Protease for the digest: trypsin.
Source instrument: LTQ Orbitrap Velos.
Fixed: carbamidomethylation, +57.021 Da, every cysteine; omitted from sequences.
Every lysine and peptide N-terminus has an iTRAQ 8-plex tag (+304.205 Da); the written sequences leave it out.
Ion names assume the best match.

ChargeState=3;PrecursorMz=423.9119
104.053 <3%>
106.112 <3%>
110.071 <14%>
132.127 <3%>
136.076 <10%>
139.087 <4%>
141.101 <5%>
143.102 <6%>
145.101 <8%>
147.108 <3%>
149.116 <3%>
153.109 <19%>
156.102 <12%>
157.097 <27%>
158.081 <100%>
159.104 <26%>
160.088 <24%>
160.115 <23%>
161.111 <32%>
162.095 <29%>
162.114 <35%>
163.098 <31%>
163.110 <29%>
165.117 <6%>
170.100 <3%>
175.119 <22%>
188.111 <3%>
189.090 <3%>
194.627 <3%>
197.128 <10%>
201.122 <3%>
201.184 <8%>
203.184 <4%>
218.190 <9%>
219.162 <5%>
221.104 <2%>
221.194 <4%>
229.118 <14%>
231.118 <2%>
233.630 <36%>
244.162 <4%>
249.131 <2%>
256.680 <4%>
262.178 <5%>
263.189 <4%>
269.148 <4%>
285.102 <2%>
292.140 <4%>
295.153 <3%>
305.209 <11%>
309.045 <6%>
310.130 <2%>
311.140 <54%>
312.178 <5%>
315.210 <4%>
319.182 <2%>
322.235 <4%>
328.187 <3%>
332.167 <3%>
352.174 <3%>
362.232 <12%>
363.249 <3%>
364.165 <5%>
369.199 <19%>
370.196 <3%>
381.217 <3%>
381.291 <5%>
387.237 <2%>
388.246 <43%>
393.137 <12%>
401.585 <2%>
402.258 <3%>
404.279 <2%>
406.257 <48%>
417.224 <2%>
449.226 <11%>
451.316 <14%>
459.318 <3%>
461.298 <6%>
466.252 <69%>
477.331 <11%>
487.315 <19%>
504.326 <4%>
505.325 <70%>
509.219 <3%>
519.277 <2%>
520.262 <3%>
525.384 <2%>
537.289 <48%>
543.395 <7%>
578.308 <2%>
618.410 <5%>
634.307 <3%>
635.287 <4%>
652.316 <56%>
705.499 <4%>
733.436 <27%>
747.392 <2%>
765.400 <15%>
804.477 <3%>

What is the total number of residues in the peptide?
Residues: 9.

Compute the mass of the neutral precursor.
Using (m/z − 1.00728) × 3, the mass is 1268.714 Da.

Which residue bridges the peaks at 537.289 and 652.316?
Gap 115.027: aspartate (D), residue mass 115.027.

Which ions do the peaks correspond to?
y1	175.119
y2	312.178
y3	369.199
y4	466.252
y4++	233.630
y5	537.289
y5++	269.148
y6	652.316
y7	765.400
b1	406.257
b2	505.325
b3	618.410
b4	733.436
b5	804.477
y2-NH3	295.153
y3-NH3	352.174
y4-NH3	449.226
y5-NH3	520.262
y6-H2O	634.307
y6-NH3	635.287
y7-H2O	747.392
b2-H2O	487.315
a2	477.331
int(PGH)	292.140
int(VID)	328.187
imm. H	110.071

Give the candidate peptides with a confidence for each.
TVIDAPGHR
Probability: 99%

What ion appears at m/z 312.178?
At m/z 312.178: y2, corresponding to the last 2 residues (HR), charge 1+.